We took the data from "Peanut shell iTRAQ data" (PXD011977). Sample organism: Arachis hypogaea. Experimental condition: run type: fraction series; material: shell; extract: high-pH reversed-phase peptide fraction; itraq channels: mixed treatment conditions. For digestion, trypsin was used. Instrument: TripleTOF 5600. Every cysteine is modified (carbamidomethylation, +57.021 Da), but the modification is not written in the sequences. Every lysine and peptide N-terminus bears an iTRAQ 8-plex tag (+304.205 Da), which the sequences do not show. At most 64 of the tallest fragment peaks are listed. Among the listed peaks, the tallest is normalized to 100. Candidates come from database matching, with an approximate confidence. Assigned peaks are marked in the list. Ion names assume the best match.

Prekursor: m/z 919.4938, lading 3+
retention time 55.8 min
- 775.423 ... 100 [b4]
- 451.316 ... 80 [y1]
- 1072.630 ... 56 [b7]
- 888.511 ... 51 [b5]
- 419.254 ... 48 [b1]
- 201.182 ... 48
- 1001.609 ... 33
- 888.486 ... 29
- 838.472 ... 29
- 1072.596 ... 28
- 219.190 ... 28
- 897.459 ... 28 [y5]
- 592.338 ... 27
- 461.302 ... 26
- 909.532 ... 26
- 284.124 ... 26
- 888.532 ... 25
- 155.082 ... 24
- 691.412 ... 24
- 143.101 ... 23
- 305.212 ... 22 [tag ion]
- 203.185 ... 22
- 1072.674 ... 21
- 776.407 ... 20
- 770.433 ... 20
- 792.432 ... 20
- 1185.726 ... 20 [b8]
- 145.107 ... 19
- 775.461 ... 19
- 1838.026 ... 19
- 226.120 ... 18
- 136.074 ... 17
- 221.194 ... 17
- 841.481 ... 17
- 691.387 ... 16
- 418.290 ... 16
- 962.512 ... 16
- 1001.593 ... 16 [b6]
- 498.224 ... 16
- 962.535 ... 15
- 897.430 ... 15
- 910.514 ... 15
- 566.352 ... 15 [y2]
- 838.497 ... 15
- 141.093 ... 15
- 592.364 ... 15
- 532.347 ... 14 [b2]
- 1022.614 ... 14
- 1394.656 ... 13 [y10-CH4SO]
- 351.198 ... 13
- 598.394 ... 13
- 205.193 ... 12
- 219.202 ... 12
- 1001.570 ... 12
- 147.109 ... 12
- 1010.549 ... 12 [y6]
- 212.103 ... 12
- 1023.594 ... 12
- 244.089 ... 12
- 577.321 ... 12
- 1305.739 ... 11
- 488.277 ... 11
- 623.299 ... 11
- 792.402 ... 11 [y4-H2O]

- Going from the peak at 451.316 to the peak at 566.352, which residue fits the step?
  The gap is 115.036, which matches aspartate (D), residue mass 115.027.

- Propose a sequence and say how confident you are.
  NLQDIIAILGM(ox)DELSEDDK
Confidence: confident, 99%

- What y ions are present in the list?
  y1, y2, y5 and y6.

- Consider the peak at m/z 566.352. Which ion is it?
  m/z: 566.352 | Ion: y2 | Description: the last 2 residues (DK), charge 1+

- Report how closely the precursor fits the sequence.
  Error in ppm: +6.7 (calculated m/z 919.4876).